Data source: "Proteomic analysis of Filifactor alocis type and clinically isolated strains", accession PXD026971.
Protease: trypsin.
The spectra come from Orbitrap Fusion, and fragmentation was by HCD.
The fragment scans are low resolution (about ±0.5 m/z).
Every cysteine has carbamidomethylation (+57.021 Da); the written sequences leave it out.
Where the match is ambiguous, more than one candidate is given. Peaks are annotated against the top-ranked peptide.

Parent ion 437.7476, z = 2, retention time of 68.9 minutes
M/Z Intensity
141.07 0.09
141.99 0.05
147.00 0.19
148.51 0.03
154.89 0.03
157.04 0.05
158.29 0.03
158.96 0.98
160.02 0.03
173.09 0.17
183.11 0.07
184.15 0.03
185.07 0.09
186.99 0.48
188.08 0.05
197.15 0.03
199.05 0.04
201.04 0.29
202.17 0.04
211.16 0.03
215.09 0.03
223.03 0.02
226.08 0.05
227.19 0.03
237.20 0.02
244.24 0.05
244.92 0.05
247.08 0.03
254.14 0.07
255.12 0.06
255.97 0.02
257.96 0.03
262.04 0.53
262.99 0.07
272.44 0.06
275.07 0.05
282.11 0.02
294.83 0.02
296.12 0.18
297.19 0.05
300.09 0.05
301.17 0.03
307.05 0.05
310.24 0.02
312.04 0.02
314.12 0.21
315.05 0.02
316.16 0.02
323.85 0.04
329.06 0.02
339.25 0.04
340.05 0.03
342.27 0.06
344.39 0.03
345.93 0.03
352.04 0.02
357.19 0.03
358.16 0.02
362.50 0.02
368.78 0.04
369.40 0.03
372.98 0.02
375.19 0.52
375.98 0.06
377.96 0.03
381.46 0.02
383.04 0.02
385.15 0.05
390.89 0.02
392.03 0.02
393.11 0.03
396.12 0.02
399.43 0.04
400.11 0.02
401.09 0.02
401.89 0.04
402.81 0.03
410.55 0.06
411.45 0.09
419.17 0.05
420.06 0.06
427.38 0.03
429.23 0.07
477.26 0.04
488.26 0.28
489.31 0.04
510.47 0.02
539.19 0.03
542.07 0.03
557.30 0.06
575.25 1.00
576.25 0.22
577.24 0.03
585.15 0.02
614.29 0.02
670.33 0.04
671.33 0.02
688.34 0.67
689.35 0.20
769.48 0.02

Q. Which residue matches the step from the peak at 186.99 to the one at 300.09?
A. Here the gap is 113.10, a match for leucine or isoleucine (L/I) with its residue mass of 113.08.

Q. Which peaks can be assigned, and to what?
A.
ion	m/z
y1 +K	147.00
y2 +D	262.04
y3 +L	375.19
y4 +L	488.26
y5 +S	575.25
y6 +L	688.34
b2 +DA	186.99
b3 +L	300.09
y3-H2O	357.19
y5-H2O	557.30
y6-H2O	670.33
b3-H2O	282.11
a2	158.96
y4 iso1	489.31
y5 iso1	576.25
y6 iso1	689.35

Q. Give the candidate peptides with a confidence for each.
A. DALSLLDK (secure)

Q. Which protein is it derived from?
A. DNA-directed DNA polymerase (dnaX, D6GTJ7), residues 209 to 216.

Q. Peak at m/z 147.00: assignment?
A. Ion: y1. m/z: 147.00. Corresponds to the last residue (K), charge 1+.

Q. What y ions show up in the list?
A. y1, y2, y3, y4, y5 and y6.

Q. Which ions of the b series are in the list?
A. b2 and b3.